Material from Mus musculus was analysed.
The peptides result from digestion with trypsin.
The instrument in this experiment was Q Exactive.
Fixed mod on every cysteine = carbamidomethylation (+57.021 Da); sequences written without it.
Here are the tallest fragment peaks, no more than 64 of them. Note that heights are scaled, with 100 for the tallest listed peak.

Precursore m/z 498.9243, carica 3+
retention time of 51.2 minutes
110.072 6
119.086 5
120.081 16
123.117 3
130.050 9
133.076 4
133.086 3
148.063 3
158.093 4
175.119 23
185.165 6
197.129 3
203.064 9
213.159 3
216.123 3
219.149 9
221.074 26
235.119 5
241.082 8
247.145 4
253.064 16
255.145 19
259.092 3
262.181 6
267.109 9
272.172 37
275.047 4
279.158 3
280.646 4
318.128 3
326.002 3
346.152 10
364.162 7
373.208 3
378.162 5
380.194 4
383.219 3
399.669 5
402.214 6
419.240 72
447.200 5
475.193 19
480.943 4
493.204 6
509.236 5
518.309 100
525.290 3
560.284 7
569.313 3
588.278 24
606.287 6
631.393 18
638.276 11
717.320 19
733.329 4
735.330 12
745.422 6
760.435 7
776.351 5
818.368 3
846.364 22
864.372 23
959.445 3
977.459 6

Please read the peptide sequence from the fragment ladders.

Charge 3+ and m/z 498.9243 put the neutral mass of the precursor at 1493.751 Da.

y ladder, starting at 19.018 for water plus a proton, read from the C-terminus:
y1 175.119: +156.101 = R
y2 272.172: +97.053 = P
y3 419.240: +147.068 = F
y4 518.309: +99.069 = V
y5 631.393: +113.084 = L/I
y6 760.435: +129.042 = E
Interval from the last y ion to the full peptide (MH+): 734.32 = a gap that this step does not resolve

Stepping through the b ions from the N-terminus, beginning from a proton (1.007):
b ion 364.162: +363.155 = a gap that this step does not resolve
b ion 493.204: +129.042 = E
b ion 606.287: +113.083 = L/I
b ion 735.330: +129.043 = E
b ion 864.372: +129.042 = E
b ion 977.459: +113.087 = L/I

Putting the steps together: {363.155}ELEELVFPR. This is not a full sequence. L = Leu or Ile.

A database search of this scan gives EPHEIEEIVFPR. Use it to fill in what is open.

- EPH: calculated 363.154, observed 363.155
Its calculated mass is 1493.751 Da, and the precursor gives 1493.751.

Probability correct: 99%
Peak annotations: y(1) at 175.12, y(2) at 272.17, y(3) at 419.24, y(4) at 518.31, y(5) at 631.39, y(6) at 760.44, b(3) at 364.16, b(4) at 493.20, b(5) at 606.29, b(6) at 735.33, b(7) at 864.37, b(8) at 977.46, y(1)-NH3 at 158.09, y(2)-NH3 at 255.15, y(3)-NH3 at 402.21, b(3)-H2O at 346.15, b(4)-H2O at 475.19, b(5)-H2O at 588.28, b(6)-H2O at 717.32, b(7)-H2O at 846.36, b(8)-H2O at 959.45, int. IV-CO at 185.17, int. IV at 213.16, int. VF-CO at 219.15, int. PH at 235.12, int. EE-H2O at 241.08, int. VF at 247.15, int. EE at 259.09, int. HE at 267.11, int. HEI at 380.19, int. HEIE at 509.24, imm. H at 110.07, imm. F at 120.08